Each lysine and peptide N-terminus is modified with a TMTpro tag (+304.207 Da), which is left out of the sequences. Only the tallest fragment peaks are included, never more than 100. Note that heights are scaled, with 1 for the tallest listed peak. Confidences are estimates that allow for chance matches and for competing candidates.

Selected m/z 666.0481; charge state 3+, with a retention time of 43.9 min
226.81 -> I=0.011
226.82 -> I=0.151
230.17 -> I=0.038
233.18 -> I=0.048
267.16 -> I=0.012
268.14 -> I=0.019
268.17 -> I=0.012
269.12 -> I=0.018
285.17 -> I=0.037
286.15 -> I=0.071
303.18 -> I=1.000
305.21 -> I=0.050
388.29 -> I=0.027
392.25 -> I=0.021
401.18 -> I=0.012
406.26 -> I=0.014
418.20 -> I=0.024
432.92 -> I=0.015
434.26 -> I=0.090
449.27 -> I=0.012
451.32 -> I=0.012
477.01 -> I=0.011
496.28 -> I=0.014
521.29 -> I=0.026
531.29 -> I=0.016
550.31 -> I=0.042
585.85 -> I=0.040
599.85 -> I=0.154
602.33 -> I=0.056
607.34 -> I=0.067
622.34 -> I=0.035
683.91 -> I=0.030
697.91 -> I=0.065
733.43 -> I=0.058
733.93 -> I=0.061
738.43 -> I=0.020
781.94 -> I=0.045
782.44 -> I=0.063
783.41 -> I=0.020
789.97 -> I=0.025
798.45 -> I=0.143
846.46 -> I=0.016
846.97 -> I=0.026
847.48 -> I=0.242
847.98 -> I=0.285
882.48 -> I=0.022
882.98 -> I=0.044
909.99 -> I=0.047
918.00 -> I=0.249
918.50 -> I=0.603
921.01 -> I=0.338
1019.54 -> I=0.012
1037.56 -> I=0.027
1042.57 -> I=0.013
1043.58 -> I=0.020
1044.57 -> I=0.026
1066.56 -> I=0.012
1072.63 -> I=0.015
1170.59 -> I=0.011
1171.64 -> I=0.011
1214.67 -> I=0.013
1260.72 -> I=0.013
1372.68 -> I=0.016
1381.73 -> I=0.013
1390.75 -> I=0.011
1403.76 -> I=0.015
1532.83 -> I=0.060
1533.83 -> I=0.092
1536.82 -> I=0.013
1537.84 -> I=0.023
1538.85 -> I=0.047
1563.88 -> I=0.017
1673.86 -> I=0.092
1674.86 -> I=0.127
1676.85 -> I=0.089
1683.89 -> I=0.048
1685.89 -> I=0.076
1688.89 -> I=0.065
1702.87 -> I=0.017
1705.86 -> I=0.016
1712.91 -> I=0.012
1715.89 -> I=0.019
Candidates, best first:
* ESTGSKPVALDQR: 0.99
Chemical formula: C73[13C]14H148N20[15N]4O28; Calculated mass: 1995.1246 Da; Protein: DNA repair protein RadA (radA, Q6MJQ7); Protein positions: 57-69; Taxon: Bdellovibrio bacteriovorus; Observed mass: 1995.122 Da; Residues whose order the peaks leave open: G4-K6, P7-V8, Q12-R13
What each peak is:
303.18,y2
418.20,y3
531.29,y4
602.33,y5
798.45,y7
738.43,y11(2+)
781.94,y12(2+)
434.26,b1
521.29,b2
622.34,b3
599.85,b6(2+)
697.91,b8(2+)
733.43,b9(2+)
789.97,b10(2+)
847.48,b11(2+)
285.17,y2-H2O
286.15,y2-NH3
401.18,y3-NH3
406.26,a1
268.17,int PVA
496.28,int PVALD
305.21,intact tag
733.93,b9(2+) isotope
782.44,y12(2+) isotope
847.98,b11(2+) isotope

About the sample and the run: The sample derives from Bdellovibrio bacteriovorus HD100. Proteolysis: trypsin. Spectra were acquired on Orbitrap Fusion Lumos.